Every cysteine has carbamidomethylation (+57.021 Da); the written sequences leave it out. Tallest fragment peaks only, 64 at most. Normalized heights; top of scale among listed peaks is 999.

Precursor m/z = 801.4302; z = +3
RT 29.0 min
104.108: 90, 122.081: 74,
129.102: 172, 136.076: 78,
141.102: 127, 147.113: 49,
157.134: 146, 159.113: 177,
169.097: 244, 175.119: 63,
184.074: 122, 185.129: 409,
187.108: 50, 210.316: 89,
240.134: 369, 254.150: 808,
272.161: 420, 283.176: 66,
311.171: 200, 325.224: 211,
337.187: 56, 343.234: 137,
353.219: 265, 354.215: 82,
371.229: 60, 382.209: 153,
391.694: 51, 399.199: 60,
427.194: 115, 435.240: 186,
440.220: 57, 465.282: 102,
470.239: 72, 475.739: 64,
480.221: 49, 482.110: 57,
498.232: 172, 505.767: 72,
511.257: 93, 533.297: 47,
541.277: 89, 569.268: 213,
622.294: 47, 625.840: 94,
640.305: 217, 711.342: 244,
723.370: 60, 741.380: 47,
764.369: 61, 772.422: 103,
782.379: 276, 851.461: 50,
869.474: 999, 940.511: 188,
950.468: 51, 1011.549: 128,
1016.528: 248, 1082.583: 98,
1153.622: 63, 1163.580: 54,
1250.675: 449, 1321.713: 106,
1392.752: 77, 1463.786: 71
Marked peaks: y1 (147.113); y4 (533.297); y7 (772.422); y8 (869.474); y8^2+ (435.240); y9 (940.511); y10 (1011.549); y11 (1082.583); y12 (1153.622); y13 (1250.675); y13^2+ (625.840); y14 (1321.713); y15 (1392.752); y16 (1463.786); y24^2+ (1016.528); b2 (185.129); b3 (272.161); b4 (371.229); y1-18 (129.102); y8-18 (851.461); b3-18 (254.150); b4-18 (353.219); a2 (157.134); a4 (343.234); int(AP-28) (141.102); int(SV-28) (159.113); int(AP) (169.097); int(SV) (187.108); int(AAP) (240.134); int(AAAP) (311.171); int(AAPP) (337.187); int(PAAAA) (382.209); int(PSGGGA) (427.194); int(PPAAK) (465.282)
Candidate peptides:
* LASVPSGGGAAAAAAPAAAAPPAAKEEK [very strong]
Mods: none | Molecular formula: C104H172N30O35 | Theoretical neutral mass: 2401.2601 Da | Mass error: +3.6 ppm | Backbone bonds with an ion: 15 of 27 | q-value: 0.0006 | Observed mass: 2401.269 Da

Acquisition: Sampled organism(s): Macrostomum lignano. The sample: strain: DV1. The peptides result from digestion with trypsin. Tandem mass spectra were obtained on Q Exactive by means of HCD fragmentation.